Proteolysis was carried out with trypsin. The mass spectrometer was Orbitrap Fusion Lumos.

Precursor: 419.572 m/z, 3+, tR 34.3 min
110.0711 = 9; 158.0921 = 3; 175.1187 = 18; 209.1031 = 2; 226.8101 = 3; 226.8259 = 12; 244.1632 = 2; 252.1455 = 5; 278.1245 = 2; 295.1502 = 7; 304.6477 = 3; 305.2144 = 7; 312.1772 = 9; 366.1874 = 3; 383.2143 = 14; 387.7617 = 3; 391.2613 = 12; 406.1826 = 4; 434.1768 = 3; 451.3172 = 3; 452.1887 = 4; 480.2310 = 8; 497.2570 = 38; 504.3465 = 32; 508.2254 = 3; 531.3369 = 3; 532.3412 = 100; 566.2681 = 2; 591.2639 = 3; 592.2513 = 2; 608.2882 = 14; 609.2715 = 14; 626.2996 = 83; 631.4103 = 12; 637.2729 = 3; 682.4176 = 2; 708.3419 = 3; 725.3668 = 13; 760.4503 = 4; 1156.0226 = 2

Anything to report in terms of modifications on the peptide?
Yes. Reportable: a TMTpro tag on the N-terminus.

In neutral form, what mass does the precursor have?
1255.694 Da = 3 × (m/z − 1.00728).

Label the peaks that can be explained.
175.1187 y1 +R, 312.1772 y2 +H, 383.2143 y3 +A, 497.2570 y4 +N, 626.2996 y5 +E, 725.3668 y6 +V, 532.3412 b2 +(tmtpro)-NL, 631.4103 b3 +V, 760.4503 b4 +E, 158.0921 y1-NH3, 295.1502 y2-NH3, 366.1874 y3-NH3, 480.2310 y4-NH3, 608.2882 y5-H2O, 609.2715 y5-NH3, 304.6477 y5-H2O(2+), 708.3419 y6-NH3, 391.2613 a1, 504.3465 a2, 209.1031 internal AH, 452.1887 internal ENAH, 110.0711 H immonium, 305.2144 tag ion

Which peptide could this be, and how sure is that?
(tmtpro)-NLVENAHR
Assignment confidence: confident, 99%
Competing matches: nothing close

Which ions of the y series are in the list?
y1, y2, y3, y4, y5 and y6.

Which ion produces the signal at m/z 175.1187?
The peak at m/z 175.1187 is y1: the last residue (R), charge 1+.

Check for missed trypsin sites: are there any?
No missed cleavages.

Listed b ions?
b2, b3 and b4.